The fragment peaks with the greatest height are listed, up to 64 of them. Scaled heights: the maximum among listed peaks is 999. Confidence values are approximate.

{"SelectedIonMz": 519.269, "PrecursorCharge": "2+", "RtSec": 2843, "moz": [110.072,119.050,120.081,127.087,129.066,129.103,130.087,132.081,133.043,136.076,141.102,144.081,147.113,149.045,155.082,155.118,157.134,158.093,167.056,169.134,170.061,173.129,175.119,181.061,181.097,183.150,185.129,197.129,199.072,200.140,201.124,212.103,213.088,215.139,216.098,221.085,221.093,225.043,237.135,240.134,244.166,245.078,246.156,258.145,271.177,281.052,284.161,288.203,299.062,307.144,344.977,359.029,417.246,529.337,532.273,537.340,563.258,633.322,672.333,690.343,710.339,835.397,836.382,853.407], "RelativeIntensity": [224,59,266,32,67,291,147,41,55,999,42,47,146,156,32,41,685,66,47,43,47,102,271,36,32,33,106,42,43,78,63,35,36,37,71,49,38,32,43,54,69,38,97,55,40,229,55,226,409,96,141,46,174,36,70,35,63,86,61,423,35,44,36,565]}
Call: AIYGTDELR [near certain]
Molecular formula: C45H72N12O16 | Calculated mass: 1036.5189 Da | Matched intensity: 50% | Bond coverage: 7 of 8 | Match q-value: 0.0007 | From protein: Nucleoside diphosphate kinase homolog 5 (Nme5, Q99MH5) | Organism: Mus musculus | Residues the ladder does not order: A1-I2
Fragment annotation:
136.076  Y immonium
157.134  a2
158.093  y1-NH3
175.119  y1
185.129  b2
221.093  internal-YG
245.078  internal-DE
271.177  y2-NH3
288.203  y2
417.246  y3
532.273  y4
633.322  y5
672.333  y6-H2O
690.343  y6
835.397  y7-H2O
836.382  y7-NH3
853.407  y7

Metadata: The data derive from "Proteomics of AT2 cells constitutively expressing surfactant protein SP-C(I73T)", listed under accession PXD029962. This sample is of Mus musculus origin. Conditions of this sample: strain: C57BL/6J; material: isolated lung alveolar type 2 cells; genotype: wild type (WT/CreERT). Digestion enzyme: trypsin. The fragmentation method was HCD, and the measurements were made on Q Exactive HF.